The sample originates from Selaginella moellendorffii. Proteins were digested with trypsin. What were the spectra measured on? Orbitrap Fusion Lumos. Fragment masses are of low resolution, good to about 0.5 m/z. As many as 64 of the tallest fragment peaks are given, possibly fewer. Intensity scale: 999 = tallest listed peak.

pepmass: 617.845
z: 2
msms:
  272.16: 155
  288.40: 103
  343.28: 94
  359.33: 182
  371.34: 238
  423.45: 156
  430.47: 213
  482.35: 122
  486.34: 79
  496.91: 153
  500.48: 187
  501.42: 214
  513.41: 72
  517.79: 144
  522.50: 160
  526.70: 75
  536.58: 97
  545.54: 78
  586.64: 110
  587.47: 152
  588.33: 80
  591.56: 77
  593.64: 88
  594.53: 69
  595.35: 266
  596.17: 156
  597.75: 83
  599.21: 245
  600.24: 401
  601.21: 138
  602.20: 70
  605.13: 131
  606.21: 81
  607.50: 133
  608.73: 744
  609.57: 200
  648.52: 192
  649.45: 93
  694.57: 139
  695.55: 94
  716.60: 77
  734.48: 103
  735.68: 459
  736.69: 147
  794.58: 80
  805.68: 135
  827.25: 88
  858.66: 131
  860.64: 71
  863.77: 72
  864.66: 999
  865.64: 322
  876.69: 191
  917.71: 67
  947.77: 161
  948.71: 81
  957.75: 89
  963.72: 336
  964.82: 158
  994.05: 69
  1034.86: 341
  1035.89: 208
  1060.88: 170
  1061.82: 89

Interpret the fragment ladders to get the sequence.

A precursor at m/z 617.845 with charge 2+ means a neutral mass of 1233.675 Da.

y series, read from the C-terminus, starting from water plus a proton (19.018):
y2 288.40: +269.38 = a mass that would fit L/I + R
y3 359.33: +70.93 = A
y4 430.47: +71.14 = A
y5 501.42: +70.95 = A
y6 648.52: +147.10 = F
y7 735.68: +87.16 = S
y8 864.66: +128.98 = E
y9 963.72: +99.06 = V
y10 1034.86: +71.14 = A
Between the last y ion and the whole peptide (MH+): 199.82 = a mass that would fit A + E, or C + P, or L/I + S, or T + V

b series, read from the N-terminus, starting from a proton (1.007):
b(n) 272.16: +271.15 = a mass that would fit D + R
b(n) 371.34: +99.18 = V
b(n) 500.48: +129.14 = E
b(n) 587.47: +86.99 = S
b(n) 734.48: +147.01 = F
b(n) 805.68: +71.20 = A
b(n) 876.69: +71.01 = A
b(n) 947.77: +71.08 = A
b(n) 1060.88: +113.11 = L/I
Last b ion to MH+ minus water: 155.79 = R

What the steps support is <199.82>AVESFAAALR; they leave the rest open. Read L as L or I.

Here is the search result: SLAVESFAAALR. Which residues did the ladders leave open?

SL weighs 200.116, for the gap of 199.82.
Whole peptide: calculated 1233.672 Da, measured 1233.675.

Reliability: 99%
Explained peaks: b3 272.16, y2 288.40, y3 359.33, b4 371.34, y4 430.47, b5-H2O 482.35, b5 500.48, y5 501.42, b6 587.47, p-H2O^2 608.73, y6 648.52, y6+i 649.45, b7-H2O 716.60, b7 734.48, y7 735.68, y7+i 736.69, b8 805.68, b9-H2O 858.66, y8 864.66, y8+i 865.64, b9 876.69, b10 947.77, b10+i 948.71, y9 963.72, y9+i 964.82, y10 1034.86, y10+i 1035.89, b11 1060.88, b11+i 1061.82